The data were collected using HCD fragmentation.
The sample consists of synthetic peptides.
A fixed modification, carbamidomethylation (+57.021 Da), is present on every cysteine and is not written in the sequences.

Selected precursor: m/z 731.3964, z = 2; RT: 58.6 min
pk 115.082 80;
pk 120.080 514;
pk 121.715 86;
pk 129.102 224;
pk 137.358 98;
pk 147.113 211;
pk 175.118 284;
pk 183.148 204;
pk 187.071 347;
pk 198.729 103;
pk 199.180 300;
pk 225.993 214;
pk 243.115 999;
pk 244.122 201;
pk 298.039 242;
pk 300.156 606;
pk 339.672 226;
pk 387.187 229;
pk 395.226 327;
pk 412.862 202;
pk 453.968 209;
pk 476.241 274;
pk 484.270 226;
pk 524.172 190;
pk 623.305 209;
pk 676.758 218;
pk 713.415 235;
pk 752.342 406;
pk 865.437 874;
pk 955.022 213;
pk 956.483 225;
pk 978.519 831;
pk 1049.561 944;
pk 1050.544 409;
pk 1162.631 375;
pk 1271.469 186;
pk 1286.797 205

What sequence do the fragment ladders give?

The precursor has m/z 731.3964 and charge 2+, which gives a neutral mass of 1460.778 Da.

y series from the C-terminal end, starting value H2O + H+ (19.018):
y1 147.113: +128.095 = K
y? 476.241: +329.128 = a gap of unknown composition
y? 623.305: +147.064 = F
y? 752.342: +129.037 = E
y? 865.437: +113.095 = L/I
y? 978.519: +113.082 = L/I
y? 1049.561: +71.042 = A
y? 1162.631: +113.070 = L/I
Interval from the last y ion to the full peptide (MH+): 299.15 = a gap that fits L/I + W (order open)

b ions: N-terminus first, starting mass one proton (1.007):
b? 187.071: +186.064 = a gap that fits W, or A + D, or E + G (order open)
b? 300.156: +113.085 = L/I
b? 484.270: +184.114 = a gap that fits A + L/I (order open)

Partial sequence: [186.064]LLALLEF[329.128]K. Mass does not tell L from I, so L stands for either.

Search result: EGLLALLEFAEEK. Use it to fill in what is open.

EG weighs 186.064, for the gap of 186.064.
AEE weighs 329.122, for the gap of 329.128.
The whole peptide comes to 1460.776 Da, against 1460.778 measured.

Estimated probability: 99%
Identified fragments: 147.113: y1, 476.241: y4, 623.305: y5, 752.342: y6, 865.437: y7, 978.519: y8, 1049.561: y9, 1162.631: y10, 187.071: b2, 300.156: b3, 484.270: b5, 129.102: y1-H2O, 387.187: y3-H2O, 395.226: b4-H2O, 120.080: imm. F